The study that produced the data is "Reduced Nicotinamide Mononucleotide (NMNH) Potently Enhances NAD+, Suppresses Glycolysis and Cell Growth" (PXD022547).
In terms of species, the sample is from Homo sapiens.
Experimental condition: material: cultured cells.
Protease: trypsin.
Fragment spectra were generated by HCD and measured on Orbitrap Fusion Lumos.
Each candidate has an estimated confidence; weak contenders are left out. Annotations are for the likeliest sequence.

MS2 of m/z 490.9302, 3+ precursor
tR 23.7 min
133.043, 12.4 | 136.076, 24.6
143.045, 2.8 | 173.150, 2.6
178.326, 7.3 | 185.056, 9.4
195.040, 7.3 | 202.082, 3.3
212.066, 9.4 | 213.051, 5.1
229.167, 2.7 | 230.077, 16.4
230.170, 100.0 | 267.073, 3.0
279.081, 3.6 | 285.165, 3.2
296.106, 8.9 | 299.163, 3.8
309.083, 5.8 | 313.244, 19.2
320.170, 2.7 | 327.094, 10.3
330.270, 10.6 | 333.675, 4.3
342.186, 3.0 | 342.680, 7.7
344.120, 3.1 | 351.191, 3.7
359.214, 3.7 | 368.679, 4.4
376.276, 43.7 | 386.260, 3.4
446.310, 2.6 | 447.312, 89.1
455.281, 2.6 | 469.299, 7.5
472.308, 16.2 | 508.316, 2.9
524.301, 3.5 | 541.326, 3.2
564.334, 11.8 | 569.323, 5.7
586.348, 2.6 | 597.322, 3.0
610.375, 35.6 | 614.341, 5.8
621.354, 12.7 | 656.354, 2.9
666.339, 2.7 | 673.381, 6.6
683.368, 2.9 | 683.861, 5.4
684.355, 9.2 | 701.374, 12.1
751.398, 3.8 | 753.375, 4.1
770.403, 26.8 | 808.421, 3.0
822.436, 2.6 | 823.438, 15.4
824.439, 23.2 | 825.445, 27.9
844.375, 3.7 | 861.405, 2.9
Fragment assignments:
- 230.170: whole tag
- 447.312: y2
- 376.276: y1
- 610.375: y3
- 770.403: y4
- 136.076: Y immonium
- 230.077: b2
- 472.308: int(NK(+229.16))
- 621.354: y6²⁺
- 133.043: C(cam) immonium
- 701.374: b4
- 564.334: y5²⁺
- 327.094: b3-NH3
- 212.066: b2-H2O
- 684.355: b4-NH3
- 342.680: b4-NH3²⁺
- 673.381: a4
- 213.051: b2-NH3
- 753.375: y4-NH3
- 844.375: b5-NH3
- 351.191: b4²⁺
- 202.082: a2
- 344.120: b3
- 342.186: b4-H2O²⁺
- 861.405: b5
- 683.368: b4-H2O
- 586.348: int(NNK(+229.16))
Possible sequences:
1. DNNK(+229.16)C(+57.02)YAK(+229.16): 0.99
Calculated monoisotopic mass: 1469.7702 Da
Precursor error: -1.0 ppm
Share of listed intensity explained: 67%
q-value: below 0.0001
Precursor neutral mass: 1469.769 Da